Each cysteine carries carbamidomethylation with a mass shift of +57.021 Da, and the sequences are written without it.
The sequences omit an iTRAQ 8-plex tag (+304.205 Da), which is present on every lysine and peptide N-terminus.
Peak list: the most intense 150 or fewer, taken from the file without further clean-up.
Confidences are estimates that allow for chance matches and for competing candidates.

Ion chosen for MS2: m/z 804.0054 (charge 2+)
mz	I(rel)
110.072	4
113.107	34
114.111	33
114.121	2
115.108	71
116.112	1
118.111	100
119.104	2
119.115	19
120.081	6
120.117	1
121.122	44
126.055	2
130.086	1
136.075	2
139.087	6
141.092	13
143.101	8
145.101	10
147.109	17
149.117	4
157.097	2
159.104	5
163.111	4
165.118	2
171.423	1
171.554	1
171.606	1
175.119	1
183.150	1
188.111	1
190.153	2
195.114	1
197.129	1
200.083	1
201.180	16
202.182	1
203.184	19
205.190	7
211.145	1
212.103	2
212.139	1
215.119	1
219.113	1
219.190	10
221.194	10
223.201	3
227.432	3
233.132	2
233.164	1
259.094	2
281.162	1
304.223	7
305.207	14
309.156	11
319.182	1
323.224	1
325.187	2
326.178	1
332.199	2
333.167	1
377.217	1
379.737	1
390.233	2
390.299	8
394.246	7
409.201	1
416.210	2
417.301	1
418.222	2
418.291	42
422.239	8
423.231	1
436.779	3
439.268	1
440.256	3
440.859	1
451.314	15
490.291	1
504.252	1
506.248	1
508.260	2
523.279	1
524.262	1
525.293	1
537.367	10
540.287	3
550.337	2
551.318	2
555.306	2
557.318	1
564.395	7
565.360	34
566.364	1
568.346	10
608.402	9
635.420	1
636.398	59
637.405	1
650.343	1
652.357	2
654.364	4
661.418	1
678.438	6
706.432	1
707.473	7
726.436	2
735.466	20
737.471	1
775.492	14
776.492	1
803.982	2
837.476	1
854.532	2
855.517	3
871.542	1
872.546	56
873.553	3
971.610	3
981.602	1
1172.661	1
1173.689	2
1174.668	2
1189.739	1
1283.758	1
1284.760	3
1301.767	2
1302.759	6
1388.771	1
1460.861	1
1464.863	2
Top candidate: LFAVPPNLK 0.99
Calculated monoisotopic mass: 1606.0068 Da
Mass error: -6.5 ppm
Species: Capra hircus
Stretches of unproven order: none
Fragment ions:
451.314: y(1)+
564.395: y(2)+
678.438: y(3)+
775.492: y(4)+
872.546: y(5)+
436.779: y(5)++
971.610: y(6)+
418.291: b(1)+
565.360: b(2)+
636.398: b(3)+
735.466: b(4)+
661.418: y(3)-NH3+
379.737: y(4)-NH3++
855.517: y(5)-NH3+
390.299: a(1)+
537.367: a(2)+
608.402: a(3)+
707.473: a(4)+
212.103: internal PN
219.113: internal FA
309.156: internal PPN
422.239: internal PPNL
113.107: reporter
114.111: reporter
114.121: reporter
115.108: reporter
116.112: reporter
118.111: reporter
119.104: reporter
119.115: reporter
120.117: reporter
121.122: reporter
566.364: b(2)+ isotope
637.405: b(3)+ isotope
776.492: y(4)+ isotope
873.553: y(5)+ isotope

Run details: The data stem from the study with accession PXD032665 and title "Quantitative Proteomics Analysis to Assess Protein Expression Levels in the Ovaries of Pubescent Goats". This one is from Capra hircus. The sample: strain: Anhui white goat; material: ovary; itraq mix: prepubertal and pubertal ovaries. The peptides result from digestion with trypsin. Note that the instrument was Q Exactive HF.